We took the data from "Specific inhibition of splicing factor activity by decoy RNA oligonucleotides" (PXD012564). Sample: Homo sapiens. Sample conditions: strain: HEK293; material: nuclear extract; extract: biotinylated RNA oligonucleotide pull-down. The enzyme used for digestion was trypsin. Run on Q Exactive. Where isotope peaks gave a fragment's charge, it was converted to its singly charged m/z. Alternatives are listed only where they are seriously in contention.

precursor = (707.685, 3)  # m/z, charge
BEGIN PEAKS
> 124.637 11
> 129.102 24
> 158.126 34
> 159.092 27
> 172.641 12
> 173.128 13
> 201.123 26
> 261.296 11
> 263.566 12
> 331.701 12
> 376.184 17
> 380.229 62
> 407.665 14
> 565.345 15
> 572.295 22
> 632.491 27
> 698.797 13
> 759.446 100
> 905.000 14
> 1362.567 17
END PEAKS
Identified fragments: immonium W 159.092 | y6^2 331.701 | y7^2 380.229 | y5 565.345 | y7 759.446
Leading candidate: DRDLYPDSDWVPPPPPVR
Probability: 0.60
Next best: something else 0.40